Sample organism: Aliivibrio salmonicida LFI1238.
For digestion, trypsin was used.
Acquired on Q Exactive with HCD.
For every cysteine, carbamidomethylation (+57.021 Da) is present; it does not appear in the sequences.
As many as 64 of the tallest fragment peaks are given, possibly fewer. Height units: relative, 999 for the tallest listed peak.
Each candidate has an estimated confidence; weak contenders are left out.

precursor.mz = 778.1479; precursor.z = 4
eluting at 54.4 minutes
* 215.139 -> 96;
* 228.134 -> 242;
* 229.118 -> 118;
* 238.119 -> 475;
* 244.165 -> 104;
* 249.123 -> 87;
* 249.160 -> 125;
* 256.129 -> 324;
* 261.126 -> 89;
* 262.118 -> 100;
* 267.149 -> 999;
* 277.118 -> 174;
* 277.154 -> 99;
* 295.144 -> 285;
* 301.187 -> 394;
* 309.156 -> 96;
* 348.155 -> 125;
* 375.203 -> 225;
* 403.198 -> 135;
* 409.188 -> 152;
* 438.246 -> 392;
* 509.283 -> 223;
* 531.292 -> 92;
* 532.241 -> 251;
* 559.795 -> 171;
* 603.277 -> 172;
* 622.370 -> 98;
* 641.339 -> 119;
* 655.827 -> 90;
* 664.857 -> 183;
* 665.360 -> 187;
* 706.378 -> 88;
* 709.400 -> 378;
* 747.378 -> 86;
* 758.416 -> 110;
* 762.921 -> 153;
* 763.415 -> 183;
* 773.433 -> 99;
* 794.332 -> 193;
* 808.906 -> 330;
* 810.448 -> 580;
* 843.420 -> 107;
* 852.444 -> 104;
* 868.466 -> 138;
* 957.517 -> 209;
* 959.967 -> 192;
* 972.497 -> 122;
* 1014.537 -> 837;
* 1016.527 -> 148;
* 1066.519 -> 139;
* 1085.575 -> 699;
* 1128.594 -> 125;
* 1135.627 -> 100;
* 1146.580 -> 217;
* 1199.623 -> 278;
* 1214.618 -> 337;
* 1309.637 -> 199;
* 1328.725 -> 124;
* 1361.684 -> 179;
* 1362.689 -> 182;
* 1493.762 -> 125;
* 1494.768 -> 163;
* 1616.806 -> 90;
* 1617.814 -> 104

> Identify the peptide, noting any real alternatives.
FFNLM[Oxidation]LAHGVYLAPSAFEAGFTSLAHGPK
Conf.: firm
Lower-ranked matches: nothing close

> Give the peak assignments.
y2 at 244.165; y3 at 301.187; y4 at 438.246; y5 at 509.283; y6 at 622.370; y7 at 709.400; y8 at 810.448; y9 at 957.517; y10 at 1014.537; y11 at 1085.575; y12 at 1214.618; y13 at 1361.684; y16 at 1616.806; y16(2+) at 808.906; b2 at 295.144; b3 at 409.188; b10 at 1146.580; b11 at 1309.637; b13 at 1493.762; b13(2+) at 747.378; a2 at 267.149; int(NL) at 228.134; int(APS-H2O) at 238.119; int(FT) at 249.123; int(YL-CO) at 249.160; int(APS) at 256.129; int(LM[Oxidation]) at 261.126; int(FN) at 262.118; int(FE) at 277.118; int(YL) at 277.154; int(AFE) at 348.155; int(FNL) at 375.203; int(PSAF) at 403.198; int(PSAFE) at 532.241; int(PSAFEA) at 603.277; y13 isotope at 1362.689; b13 isotope at 1494.768; y16 isotope at 1617.814

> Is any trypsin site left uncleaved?
None were missed.

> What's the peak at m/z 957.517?
m/z 957.517 is assigned as y9, that is, the last 9 residues (FTSLAHGPK), charge 1+.